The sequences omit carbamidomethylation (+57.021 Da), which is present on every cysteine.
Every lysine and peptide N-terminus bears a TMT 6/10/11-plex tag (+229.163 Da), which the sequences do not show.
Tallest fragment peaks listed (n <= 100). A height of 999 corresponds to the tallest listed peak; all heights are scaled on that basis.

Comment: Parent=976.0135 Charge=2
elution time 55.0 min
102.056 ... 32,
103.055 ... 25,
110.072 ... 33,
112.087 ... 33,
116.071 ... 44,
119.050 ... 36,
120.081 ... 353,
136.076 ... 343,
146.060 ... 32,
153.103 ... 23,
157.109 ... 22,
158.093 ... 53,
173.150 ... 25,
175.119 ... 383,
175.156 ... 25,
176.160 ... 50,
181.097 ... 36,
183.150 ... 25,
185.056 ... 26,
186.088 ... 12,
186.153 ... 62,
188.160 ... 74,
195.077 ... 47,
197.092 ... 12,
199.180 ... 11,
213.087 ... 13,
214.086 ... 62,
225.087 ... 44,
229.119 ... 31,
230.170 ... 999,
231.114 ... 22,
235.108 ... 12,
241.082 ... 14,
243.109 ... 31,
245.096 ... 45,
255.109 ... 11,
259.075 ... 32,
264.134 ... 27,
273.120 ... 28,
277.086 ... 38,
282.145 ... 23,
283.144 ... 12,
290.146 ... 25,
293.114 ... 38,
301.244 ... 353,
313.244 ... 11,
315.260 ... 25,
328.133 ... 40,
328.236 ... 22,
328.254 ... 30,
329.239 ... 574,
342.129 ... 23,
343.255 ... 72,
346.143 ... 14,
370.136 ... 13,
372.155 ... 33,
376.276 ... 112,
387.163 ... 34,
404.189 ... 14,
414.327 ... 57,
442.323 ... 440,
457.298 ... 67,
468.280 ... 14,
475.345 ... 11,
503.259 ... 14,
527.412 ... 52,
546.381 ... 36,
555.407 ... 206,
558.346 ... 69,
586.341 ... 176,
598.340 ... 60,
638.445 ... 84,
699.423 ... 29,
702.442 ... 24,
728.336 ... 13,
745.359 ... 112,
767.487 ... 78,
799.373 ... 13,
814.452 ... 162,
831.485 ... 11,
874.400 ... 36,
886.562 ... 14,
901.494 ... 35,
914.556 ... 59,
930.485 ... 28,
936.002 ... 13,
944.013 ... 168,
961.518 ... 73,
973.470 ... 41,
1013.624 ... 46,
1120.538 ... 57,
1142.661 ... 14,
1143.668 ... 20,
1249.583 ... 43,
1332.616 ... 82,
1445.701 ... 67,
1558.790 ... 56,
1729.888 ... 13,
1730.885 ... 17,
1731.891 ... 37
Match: VLLM(ox)EFVEGGQVNDR (firm)
Molecular formula: C82[13C]4H140N21[15N]O27S
Monoisotopic mass: 1950.0084 Da
Precursor mass error: +2.1 ppm
Share of listed intensity explained: 64%
Cleavages seen: 12 of 14
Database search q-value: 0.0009
Source protein: AarF domain-containing protein kinase 1 (Adck1, Q9D0L4)
Neutral mass: 1950.012 Da
Order not fixed by the main ion series: G9-Q11
Identified fragments:
* 230.170 = intact tag
* 329.239 = b1
* 442.323 = b2
* 175.119 = y1
* 120.081 = immonium F
* 301.244 = a1
* 555.407 = b3
* 944.013 = precursor-CH4SO++
* 745.359 = y7
* 638.445 = b4-CH4SO
* 1332.616 = y12-CH4SO
* 767.487 = b5-CH4SO
* 1445.701 = y13-CH4SO
* 914.556 = b6-CH4SO
* 414.327 = a2
* 1120.538 = y10
* 1558.790 = y14-CH4SO
* 158.093 = y1-NH3
* 527.412 = a3
* 1013.624 = b7-CH4SO
* 1249.583 = y11
* 973.470 = y9
* 874.400 = y8
* 387.163 = y3-NH3
* 112.087 = immonium R-NH3
* 102.056 = immonium E
* 243.109 = int. GGQ
* 273.120 = y2-NH3
* 290.146 = y2
* 702.442 = b4
* 157.109 = y1-H2O
* 1142.661 = b8-CH4SO
* 503.259 = y4
* 404.189 = y3
* 728.336 = y7-NH3
* 831.485 = b5

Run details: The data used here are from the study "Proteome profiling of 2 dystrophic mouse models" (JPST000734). The specimen is from Mus musculus. Recorded for this sample: strain: C57BL/6 background; material: tibialis anterior muscle; health: mixed: healthy and Duchenne muscular dystrophy models; time: 80 weeks of age; multiplexed genotypes: wild type, mdx, mdx52 (3 mice each); fraction: IEF fraction 28. Proteins were subjected to digestion with trypsin. Mass spectrometer: Q Exactive. Fragmentation method: HCD.